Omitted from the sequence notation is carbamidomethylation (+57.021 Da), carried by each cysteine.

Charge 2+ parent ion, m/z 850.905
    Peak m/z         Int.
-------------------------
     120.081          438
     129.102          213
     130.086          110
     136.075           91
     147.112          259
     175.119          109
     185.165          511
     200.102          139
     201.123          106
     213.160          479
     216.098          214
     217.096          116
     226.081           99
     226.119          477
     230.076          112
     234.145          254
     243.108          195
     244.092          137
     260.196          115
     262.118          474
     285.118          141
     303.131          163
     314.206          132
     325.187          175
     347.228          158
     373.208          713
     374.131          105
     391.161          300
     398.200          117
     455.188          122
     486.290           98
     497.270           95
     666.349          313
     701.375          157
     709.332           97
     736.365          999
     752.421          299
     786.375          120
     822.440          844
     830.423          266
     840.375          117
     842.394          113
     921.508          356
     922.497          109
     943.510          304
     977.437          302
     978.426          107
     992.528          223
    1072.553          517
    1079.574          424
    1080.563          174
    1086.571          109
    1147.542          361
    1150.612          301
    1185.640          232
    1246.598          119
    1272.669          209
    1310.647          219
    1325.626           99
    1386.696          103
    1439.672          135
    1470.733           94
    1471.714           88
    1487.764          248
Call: FNECASAVGVSTMLSK
P(correct): 99%
PTMs: only the fixed ones; Chemical formula: C71H117N19O25S2; Calculated mass: 1699.7909 Da; Backbone bonds with an ion: 10 of 15; Measured neutral mass: 1699.795 Da; Order not fixed by the main ion series: F1-N2, S6-A7, G9-V10, S11-M13
Fragment matches: 120.081 imm F | 129.102 y1-18 | 130.086 y1-17 | 147.112 y1 | 234.145 y2 | 262.118 b2 | 347.228 y3 | 374.131 b3-17 | 391.161 b3 | 666.349 y6 | 822.440 y8 | 842.394 precursor-17^2+ | 921.508 y9 | 1079.574 y11 | 1150.612 y12 | 1310.647 y13 | 1439.672 y14

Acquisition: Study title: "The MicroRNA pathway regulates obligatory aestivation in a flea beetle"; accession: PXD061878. The biological material was derived from Psylliodes chrysocephalus. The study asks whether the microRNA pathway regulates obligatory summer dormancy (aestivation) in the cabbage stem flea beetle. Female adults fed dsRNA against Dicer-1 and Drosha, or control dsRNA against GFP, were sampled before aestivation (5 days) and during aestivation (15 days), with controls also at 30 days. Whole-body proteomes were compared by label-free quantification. Recorded for this sample: material: whole body, adult females (pool of 4). Digestion: trypsin. Data were collected with HCD fragmentation on Q Exactive.